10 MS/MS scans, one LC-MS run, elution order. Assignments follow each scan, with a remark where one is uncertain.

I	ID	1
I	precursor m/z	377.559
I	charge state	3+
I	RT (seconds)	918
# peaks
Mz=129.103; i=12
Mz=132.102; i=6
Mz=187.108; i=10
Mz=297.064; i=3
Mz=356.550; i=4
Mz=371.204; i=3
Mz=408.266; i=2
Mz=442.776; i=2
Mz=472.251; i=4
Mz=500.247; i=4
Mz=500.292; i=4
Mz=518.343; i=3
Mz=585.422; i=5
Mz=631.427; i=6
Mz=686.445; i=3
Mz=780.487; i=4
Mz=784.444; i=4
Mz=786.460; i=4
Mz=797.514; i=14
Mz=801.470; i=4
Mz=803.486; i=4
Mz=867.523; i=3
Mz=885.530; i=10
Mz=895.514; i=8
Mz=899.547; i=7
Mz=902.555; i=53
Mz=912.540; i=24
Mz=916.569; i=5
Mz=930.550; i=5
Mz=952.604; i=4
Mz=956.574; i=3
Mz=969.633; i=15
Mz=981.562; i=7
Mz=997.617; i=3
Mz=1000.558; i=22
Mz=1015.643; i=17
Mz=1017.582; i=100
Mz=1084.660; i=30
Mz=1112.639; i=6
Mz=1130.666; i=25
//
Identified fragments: 132.102 (y1), 631.427 (y5), 916.569 (y7), 1015.643 (y8), 371.204 (b3), 500.247 (b4), 784.444 (b6), 912.540 (b7), 500.292 (b8^2+), 899.547 (y7-NH3), 895.514 (b7-NH3), 981.562 (b8-H2O), 187.108 (a2), 472.251 (a4), 1130.666 (parent)
Interpretation: DVREKRKSL, secure

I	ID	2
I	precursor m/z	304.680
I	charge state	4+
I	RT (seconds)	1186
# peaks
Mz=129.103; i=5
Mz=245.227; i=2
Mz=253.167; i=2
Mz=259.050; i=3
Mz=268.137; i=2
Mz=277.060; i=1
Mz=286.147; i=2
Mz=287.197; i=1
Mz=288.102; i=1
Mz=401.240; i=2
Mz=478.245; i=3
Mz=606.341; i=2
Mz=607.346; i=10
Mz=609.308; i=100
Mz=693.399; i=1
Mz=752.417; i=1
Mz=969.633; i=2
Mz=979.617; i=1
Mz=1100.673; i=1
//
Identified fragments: 478.245 (y4), 606.341 (y5), 1100.673 (y9)
Interpretation: DLRPKKTRAM, probable

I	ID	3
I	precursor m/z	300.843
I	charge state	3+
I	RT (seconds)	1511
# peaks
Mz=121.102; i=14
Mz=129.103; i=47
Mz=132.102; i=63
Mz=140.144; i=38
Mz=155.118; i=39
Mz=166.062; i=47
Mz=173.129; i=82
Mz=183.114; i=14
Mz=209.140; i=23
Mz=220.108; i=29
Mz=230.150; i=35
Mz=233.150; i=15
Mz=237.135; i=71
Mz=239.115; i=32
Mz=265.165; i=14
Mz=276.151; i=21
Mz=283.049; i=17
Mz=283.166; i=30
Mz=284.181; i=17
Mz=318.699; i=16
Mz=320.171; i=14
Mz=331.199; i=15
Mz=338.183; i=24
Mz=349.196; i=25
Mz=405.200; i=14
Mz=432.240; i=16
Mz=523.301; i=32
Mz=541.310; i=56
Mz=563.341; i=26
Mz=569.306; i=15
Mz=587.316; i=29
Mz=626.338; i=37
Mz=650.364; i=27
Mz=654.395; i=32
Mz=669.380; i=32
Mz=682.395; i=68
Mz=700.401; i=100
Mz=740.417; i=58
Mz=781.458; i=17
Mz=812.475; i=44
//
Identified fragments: 132.102 (y1), 233.150 (y2), 563.341 (y5), 700.401 (y6), 338.183 (b3), 682.395 (y6-H2O), 781.458 (y7-H2O), 183.114 (b2-H2O), 320.171 (b3-H2O), 650.364 (b6-H2O), 173.129 (a2), 331.199 (internal TKT)
Interpretation: TVHTKTTL, secure

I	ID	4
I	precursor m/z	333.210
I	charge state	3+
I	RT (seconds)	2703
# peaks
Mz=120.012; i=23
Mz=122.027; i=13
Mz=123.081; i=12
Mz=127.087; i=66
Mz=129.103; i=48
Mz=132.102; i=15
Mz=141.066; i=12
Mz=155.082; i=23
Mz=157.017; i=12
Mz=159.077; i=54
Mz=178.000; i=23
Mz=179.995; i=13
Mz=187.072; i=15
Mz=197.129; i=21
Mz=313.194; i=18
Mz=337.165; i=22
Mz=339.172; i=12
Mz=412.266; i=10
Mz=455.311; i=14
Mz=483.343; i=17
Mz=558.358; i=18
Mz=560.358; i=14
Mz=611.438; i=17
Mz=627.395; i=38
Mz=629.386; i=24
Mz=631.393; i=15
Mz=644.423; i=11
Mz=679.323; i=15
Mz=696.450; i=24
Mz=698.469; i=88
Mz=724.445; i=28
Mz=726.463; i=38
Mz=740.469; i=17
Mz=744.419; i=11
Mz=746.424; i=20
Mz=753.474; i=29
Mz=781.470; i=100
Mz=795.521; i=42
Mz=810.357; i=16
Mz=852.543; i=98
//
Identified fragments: 155.082 (b2), 313.194 (b6^2+), 724.445 (b7), 781.470 (b8), 127.087 (a2), 696.450 (a7), 753.474 (a8), 412.266 (internal VRVG), 483.343 (internal KVRV)
Interpretation: GPSKVRVGVV, probable

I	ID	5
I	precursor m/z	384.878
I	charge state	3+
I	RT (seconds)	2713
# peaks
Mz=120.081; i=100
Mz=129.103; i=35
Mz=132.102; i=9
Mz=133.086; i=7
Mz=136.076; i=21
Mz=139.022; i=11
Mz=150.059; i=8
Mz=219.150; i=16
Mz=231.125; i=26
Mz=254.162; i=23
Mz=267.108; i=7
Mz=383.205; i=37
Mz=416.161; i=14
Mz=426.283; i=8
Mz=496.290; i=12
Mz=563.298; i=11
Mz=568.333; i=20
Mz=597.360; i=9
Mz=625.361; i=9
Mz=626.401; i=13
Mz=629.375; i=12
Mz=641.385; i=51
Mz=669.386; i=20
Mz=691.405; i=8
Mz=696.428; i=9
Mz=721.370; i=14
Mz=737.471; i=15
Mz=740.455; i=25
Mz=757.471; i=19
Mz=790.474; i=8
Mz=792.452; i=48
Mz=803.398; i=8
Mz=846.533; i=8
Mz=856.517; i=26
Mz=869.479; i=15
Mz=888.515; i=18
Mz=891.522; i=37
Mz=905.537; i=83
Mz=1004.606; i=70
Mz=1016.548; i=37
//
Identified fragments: 150.059 (y1), 416.161 (y3), 254.162 (b2), 383.205 (b3), 496.290 (b4), 737.471 (b6), 856.517 (b7-H2O)
Interpretation: RPEILKHEM, probable

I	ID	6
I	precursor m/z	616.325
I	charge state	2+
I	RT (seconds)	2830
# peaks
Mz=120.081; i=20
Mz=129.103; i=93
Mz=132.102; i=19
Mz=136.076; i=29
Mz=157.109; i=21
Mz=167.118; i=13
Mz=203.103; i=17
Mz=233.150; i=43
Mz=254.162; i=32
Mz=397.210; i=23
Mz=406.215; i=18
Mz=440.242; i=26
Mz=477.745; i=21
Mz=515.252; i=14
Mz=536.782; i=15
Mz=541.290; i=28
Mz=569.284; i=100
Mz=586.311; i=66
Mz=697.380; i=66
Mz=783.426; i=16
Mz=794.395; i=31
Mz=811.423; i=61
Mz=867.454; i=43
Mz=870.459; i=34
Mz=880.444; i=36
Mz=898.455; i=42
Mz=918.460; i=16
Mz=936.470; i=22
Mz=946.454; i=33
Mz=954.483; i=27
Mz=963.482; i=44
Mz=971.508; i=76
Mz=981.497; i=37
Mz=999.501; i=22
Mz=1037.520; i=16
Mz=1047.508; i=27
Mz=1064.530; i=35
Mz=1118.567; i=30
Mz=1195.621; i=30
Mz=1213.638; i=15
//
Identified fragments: 132.102 (y1), 233.150 (y2), 254.162 (b2), 440.242 (b3), 569.284 (b4), 697.380 (b5), 811.423 (b6), 406.215 (b6^2+), 898.455 (b7), 999.501 (b8), 794.395 (b6-NH3), 397.210 (b6-H2O^2+), 880.444 (b7-H2O), 981.497 (b8-H2O), 541.290 (a4), 783.426 (a6), 870.459 (a7), 971.508 (a8), 203.103 (internal TT)
Interpretation: RPWEKNSTTL, secure

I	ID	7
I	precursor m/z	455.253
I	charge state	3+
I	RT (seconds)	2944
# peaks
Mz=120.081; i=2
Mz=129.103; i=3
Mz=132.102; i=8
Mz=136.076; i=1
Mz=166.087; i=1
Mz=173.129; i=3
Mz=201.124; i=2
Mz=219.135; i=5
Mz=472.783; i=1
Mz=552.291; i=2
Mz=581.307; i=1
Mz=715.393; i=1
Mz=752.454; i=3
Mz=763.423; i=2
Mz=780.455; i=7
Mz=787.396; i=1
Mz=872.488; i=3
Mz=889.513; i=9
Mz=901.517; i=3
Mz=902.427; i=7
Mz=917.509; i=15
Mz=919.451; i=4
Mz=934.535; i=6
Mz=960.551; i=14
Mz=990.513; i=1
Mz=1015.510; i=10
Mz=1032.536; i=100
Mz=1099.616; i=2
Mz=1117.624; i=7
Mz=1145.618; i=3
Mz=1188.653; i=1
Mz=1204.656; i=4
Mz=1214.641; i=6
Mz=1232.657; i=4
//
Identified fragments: 132.102 (y1), 219.135 (y2), 780.455 (b6), 917.509 (b7), 1032.536 (b8), 1145.618 (b9), 1232.657 (b10), 201.124 (y2-H2O), 763.423 (b6-NH3), 1015.510 (b8-NH3), 1214.641 (b10-H2O), 752.454 (a6), 889.513 (a7), 1117.624 (a9), 1204.656 (a10)
Interpretation: IPRRQEHDISL, secure

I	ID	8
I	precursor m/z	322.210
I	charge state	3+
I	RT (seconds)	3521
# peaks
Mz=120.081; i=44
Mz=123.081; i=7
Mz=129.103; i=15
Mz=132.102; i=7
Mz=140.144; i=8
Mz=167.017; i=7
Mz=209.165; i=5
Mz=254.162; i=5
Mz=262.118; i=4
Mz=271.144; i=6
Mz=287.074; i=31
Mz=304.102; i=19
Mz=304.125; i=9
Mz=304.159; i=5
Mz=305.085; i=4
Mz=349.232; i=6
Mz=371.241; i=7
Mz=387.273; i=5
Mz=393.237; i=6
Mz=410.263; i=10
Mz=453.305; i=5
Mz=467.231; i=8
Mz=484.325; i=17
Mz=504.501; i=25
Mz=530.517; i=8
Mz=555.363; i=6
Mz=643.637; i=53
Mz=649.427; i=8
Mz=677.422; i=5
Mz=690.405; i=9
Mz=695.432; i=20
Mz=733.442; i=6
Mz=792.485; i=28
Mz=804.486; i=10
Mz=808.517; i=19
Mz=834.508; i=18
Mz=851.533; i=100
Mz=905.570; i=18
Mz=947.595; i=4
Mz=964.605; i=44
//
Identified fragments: 132.102 (y1), 387.273 (y3), 484.325 (y4), 555.363 (y5), 808.517 (y7), 254.162 (b2), 410.263 (b3), 677.422 (b6), 393.237 (b3-NH3), 649.427 (a6)
Interpretation: RPRAPVRL, probable

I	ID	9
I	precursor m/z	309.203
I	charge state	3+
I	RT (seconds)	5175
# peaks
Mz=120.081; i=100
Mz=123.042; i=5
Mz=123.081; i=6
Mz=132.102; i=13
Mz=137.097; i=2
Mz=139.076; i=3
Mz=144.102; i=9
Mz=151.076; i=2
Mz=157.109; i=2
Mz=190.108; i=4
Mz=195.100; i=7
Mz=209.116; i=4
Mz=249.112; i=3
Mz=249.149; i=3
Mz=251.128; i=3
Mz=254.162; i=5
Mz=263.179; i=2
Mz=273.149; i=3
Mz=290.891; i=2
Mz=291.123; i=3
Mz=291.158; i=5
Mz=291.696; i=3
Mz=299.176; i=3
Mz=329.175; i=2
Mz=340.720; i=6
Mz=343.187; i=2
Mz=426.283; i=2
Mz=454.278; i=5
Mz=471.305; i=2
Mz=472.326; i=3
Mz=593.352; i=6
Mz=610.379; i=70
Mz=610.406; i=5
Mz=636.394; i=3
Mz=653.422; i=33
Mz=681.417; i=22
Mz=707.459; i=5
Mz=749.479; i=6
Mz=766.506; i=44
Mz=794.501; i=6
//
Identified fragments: 132.102 (y1), 472.326 (y4), 254.162 (b2), 454.278 (b4), 610.379 (b5), 681.417 (b6), 794.501 (b7), 593.352 (b5-NH3), 426.283 (a4), 653.422 (a6), 766.506 (a7)
Interpretation: RPSLRALL, probable or RPRLSAIL, outside chance

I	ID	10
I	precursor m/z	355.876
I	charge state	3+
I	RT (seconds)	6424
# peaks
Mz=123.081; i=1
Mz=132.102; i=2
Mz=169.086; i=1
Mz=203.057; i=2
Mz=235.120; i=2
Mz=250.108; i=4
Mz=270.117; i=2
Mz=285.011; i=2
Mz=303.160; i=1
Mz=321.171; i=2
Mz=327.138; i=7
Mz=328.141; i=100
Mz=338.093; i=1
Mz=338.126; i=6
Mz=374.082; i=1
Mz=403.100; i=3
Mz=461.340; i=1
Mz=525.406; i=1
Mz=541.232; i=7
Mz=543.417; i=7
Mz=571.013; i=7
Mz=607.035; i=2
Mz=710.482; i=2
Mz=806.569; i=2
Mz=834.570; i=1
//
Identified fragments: 132.102 (y1)
Interpretation: MPHLKVLDL, uncertain

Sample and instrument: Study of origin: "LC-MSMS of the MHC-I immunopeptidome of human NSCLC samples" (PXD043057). In terms of species, the sample is from Homo sapiens. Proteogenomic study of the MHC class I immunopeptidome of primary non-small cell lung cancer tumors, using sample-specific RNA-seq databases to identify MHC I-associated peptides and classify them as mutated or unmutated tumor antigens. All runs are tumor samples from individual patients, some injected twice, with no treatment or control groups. Experimental condition: material: lung tumor tissue; clinical group: non-small cell lung carcinoma; extract: MHC class I immunoprecipitation (W6/32), eluted peptides. The spectra come from peptides that were not subjected to protease digestion. Recorded on orbitrap.